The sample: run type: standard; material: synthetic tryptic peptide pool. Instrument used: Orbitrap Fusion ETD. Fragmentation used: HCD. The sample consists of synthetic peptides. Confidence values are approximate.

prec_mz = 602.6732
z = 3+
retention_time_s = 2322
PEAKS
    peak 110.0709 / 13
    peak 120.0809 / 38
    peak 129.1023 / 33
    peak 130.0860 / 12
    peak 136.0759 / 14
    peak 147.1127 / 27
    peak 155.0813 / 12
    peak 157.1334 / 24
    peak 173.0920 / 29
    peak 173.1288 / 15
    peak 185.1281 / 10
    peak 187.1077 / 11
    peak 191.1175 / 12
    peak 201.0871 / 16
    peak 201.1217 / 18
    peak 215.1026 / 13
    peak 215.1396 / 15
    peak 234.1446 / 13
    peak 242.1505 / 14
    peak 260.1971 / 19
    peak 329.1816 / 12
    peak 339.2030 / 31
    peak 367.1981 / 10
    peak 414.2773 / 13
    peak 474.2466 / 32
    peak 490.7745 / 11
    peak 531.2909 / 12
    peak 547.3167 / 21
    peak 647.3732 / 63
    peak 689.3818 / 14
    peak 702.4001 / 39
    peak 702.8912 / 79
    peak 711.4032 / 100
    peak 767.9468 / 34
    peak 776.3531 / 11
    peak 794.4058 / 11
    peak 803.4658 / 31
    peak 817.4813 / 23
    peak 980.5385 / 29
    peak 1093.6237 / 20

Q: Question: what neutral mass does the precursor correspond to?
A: 1804.998 Da. Working: subtract the proton mass 1.00728 from the m/z, then multiply by 3.

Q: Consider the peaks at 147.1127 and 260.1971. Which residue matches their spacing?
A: With a residue mass of 113.0841, leucine or isoleucine (L/I) matches the gap of 113.0844.

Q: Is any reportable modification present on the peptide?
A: No modification to report.

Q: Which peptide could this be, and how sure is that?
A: EAAIQSILYKENSVIK
Estimated probability: 0.99

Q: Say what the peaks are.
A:
711.40 → y12++
702.89 → y12-NH3++
647.37 → y11++
702.40 → y12-H2O++
767.95 → y13++
129.10 → y1-H2O
803.47 → y14++
173.09 → a2
980.54 → y8
147.11 → y1
157.13 → internal AI-CO
817.48 → y7
547.32 → y9++
1093.62 → y9
260.20 → y2
201.12 → internal SI
201.09 → b2
215.14 → y4-NH3++
173.13 → internal SI-CO
136.08 → imm Y
242.15 → internal IQ
689.38 → y6
329.18 → internal IQS
130.09 → y1-NH3
187.11 → internal SV
490.77 → y8++
185.13 → internal AI
367.20 → b4-H2O

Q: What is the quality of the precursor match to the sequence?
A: By calculation the m/z is 602.6718, which means an error of +2.4 ppm.

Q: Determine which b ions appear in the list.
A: b2.